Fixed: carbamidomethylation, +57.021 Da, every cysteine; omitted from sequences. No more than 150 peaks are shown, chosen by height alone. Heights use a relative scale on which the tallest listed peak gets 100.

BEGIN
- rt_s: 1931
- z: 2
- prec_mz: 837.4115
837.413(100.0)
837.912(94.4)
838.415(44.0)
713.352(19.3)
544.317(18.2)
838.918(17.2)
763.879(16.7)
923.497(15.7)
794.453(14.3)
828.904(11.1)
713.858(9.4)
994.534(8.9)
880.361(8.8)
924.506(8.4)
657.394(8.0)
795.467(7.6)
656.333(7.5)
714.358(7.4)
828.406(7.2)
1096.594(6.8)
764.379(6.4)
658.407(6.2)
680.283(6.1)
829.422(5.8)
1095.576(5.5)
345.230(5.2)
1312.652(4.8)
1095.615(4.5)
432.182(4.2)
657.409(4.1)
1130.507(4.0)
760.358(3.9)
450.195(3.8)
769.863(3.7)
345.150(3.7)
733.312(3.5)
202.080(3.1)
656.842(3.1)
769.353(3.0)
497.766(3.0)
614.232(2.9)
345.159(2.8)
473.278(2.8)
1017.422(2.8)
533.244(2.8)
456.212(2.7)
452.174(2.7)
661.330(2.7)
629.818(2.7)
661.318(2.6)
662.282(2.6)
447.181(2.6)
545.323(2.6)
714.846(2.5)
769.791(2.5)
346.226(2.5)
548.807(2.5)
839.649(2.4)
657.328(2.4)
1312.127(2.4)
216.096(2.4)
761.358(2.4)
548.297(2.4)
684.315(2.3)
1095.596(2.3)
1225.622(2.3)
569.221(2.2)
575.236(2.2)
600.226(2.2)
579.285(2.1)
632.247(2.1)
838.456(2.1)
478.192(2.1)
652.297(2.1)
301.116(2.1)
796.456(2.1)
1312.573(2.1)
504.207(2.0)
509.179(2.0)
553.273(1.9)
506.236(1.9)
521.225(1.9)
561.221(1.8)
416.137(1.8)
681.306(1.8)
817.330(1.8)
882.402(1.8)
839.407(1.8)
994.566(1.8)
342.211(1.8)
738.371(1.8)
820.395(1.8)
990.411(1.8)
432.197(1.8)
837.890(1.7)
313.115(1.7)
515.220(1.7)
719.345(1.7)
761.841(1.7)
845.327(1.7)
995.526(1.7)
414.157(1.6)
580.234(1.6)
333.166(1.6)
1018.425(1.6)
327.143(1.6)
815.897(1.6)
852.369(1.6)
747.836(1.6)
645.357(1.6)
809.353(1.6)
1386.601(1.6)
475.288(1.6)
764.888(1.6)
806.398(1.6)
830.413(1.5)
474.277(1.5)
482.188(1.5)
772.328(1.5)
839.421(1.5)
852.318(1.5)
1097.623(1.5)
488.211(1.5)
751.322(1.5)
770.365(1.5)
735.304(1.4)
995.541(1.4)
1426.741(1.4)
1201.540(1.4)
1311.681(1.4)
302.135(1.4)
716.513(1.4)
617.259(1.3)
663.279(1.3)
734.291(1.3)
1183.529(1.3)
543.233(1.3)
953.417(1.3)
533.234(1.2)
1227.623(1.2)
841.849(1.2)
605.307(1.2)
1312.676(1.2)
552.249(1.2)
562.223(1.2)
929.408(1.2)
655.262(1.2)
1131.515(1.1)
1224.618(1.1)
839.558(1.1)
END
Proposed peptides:
1. FTNSETAEHIAQGLR	0.99
Mods: none; Elemental formula: C71H112N22O25; Calculated mass: 1672.8169 Da; Mass error: -5.0 ppm; Explained intensity: 68%; Bond coverage: 12 of 14; Protein match: Tyrosine-protein kinase BTK (BTK, Q06187); Measured neutral mass: 1672.808 Da
Peak labels: 202.080 = internal-NS, 216.096 = internal-TN, 302.135 = internal-ETA, 345.159 = b3-H2O, 432.182 = b4-H2O, 450.195 = b4, 473.278 = y4, 474.277 = y4 iso1, 497.766 = y9(2+), 544.317 = y5, 545.323 = y5 iso1, 548.297 = y10(2+), 561.221 = b5-H2O, 562.223 = b5-H2O iso1, 656.333 = y12(2+), 657.409 = y6, 662.282 = b6-H2O, 663.279 = b6-H2O iso1, 680.283 = b6, 713.352 = y13(2+), 713.858 = y13(2+) iso1, 714.358 = y13(2+) iso2, 733.312 = b7-H2O, 734.291 = b7-NH3, 751.322 = b7, 763.879 = y14(2+), 764.379 = y14(2+) iso1, 794.453 = y7, 828.406 = p-H2O(2+), 828.904 = p-NH3(2+), 837.413 = p(2+), 837.912 = p(2+) iso1, 838.415 = p(2+) iso2, 838.918 = p(2+) iso3, 852.369 = a8, 880.361 = b8, 923.497 = y8, 924.506 = y8 iso1, 994.534 = y9, 995.541 = y9 iso1, 1017.422 = b9, 1018.425 = b9 iso1, 1095.596 = y10, 1130.507 = b10, 1131.515 = b10 iso1, 1183.529 = b11-H2O, 1201.540 = b11, 1224.618 = y11, 1312.573 = b12-NH3, 1386.601 = b13

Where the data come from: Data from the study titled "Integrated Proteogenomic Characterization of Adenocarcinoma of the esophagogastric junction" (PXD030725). Sample origin: Homo sapiens. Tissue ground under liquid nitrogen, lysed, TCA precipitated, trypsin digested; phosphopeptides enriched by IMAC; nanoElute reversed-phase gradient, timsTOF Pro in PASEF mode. Experimental condition: material: esophagogastric junction tissue. Proteins were digested with trypsin.